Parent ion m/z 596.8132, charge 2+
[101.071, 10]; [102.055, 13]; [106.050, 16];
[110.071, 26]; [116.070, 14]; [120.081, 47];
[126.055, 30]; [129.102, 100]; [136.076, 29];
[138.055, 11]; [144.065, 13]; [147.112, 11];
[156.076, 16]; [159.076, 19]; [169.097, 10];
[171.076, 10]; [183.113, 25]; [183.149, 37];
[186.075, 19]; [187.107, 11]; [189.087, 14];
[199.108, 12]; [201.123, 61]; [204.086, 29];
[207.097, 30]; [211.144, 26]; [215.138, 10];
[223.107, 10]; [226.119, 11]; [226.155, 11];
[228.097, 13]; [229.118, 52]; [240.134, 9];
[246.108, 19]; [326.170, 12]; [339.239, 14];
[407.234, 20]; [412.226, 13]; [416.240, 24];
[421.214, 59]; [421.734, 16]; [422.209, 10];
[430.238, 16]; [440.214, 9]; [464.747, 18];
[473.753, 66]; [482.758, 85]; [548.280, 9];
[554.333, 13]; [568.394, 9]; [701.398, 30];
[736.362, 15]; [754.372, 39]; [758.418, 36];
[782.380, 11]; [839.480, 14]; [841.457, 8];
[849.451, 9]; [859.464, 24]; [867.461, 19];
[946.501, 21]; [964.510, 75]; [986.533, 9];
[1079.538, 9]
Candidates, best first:
1. LDPLKGGTFGTS (near certain)
Modifications: none
Explained intensity: 48%
Backbone bonds with an ion: 6 of 11
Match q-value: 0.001
Measured neutral mass: 1191.612 Da
Order not fixed by the main ion series: K5-G10
Peak assignments:
[101.071, 10] ?; [102.055, 13] ?; [106.050, 16] y1;
[110.071, 26] ?; [116.070, 14] ?; [120.081, 47] imm(F);
[126.055, 30] ?; [129.102, 100] ?; [136.076, 29] ?;
[138.055, 11] ?; [144.065, 13] ?; [147.112, 11] ?;
[156.076, 16] ?; [159.076, 19] internal GT; [169.097, 10] ?;
[171.076, 10] ?; [183.113, 25] ?; [183.149, 37] internal PL-CO;
[186.075, 19] ?; [187.107, 11] ?; [189.087, 14] y2-H2O;
[199.108, 12] ?; [201.123, 61] a2; [204.086, 29] ?;
[207.097, 30] y2; [211.144, 26] internal PL; [215.138, 10] ?;
[223.107, 10] ?; [226.119, 11] ?; [226.155, 11] ?;
[228.097, 13] ?; [229.118, 52] b2; [240.134, 9] ?;
[246.108, 19] y3-H2O; [326.170, 12] b3; [339.239, 14] internal PLK;
[407.234, 20] ?; [412.226, 13] ?; [416.240, 24] ?;
[421.214, 59] ?; [421.734, 16] ?; [422.209, 10] ?;
[430.238, 16] ?; [440.214, 9] ?; [464.747, 18] ?;
[473.753, 66] y10-H2O²⁺; [482.758, 85] y10²⁺; [548.280, 9] ?;
[554.333, 13] internal PLKGGT; [568.394, 9] ?; [701.398, 30] ?;
[736.362, 15] y8-H2O; [754.372, 39] y8; [758.418, 36] ?;
[782.380, 11] ?; [839.480, 14] ?; [841.457, 8] ?;
[849.451, 9] y9-H2O; [859.464, 24] ?; [867.461, 19] y9;
[946.501, 21] y10-H2O; [964.510, 75] y10; [986.533, 9] b10;
[1079.538, 9] y11

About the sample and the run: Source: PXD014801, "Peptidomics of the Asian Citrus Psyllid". The sample under study is from Diaphorina citri. Which protease was used? None; the peptides were measured undigested. The data come from Orbitrap Fusion Lumos.